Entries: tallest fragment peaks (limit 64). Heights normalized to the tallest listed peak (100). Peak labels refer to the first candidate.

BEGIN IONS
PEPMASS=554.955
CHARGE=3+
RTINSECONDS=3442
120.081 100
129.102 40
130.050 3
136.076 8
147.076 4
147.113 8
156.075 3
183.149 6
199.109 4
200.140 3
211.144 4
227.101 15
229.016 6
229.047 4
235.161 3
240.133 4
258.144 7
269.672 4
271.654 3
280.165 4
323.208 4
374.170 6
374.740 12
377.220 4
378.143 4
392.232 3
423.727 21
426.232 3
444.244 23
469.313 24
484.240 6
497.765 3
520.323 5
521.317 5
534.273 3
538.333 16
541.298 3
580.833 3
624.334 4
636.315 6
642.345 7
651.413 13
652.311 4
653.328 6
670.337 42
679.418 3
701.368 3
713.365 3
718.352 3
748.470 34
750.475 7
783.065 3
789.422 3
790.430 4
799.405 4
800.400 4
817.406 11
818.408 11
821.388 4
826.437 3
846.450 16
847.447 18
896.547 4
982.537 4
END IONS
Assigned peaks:
- immonium F, 120.081
- b6, 670.337
- y1-H2O, 129.102
- y7-H3PO4, 748.470
- y4, 469.313
- b4, 444.244
- y7^2, 423.727
- y5-H3PO4, 538.333
- y7, 846.450
- int. PE, 227.101
- y6-H3PO4, 651.413
- y7-H3PO4^2, 374.740
- b7 M+1, 818.408
- b7, 817.406
- y1, 147.113
- a6, 642.345
- b2, 258.144
- int. PL-CO, 183.149
- int. PEF, 374.170
- y5, 636.315
- int. PLS[Phospho], 378.143
- y5-H3PO4^2, 269.672
- int. PE-CO, 199.109
- b2-H2O, 240.133
- int. PL, 211.144
- int. PPK, 323.208
- b7-H2O, 799.405
- b4-H2O, 426.232
- b5, 541.298
- y4^2, 235.161
ID: KESVPEFPLS[Phospho]PPKK, 0.99
Mods: phosphorylation on S10
Calculated monoisotopic mass: 1661.8430 Da
Intensity explained: 75%
Protein match: Stathmin (STMN1, P16949)
Neutral mass: 1661.843 Da
Residues the ladder does not order: K1-E2, S3-V4, P8-L9, P11-K13

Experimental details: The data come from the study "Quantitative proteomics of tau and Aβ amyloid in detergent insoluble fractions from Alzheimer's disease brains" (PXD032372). Sample organism: Homo sapiens. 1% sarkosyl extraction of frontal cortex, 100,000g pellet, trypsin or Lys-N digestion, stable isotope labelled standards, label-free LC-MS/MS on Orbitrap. Sample conditions: material: frontal cortex; clinical group: Alzheimer's disease. The protease here was Lys-N. Instrument used: Orbitrap Eclipse. Fragmentation used: HCD.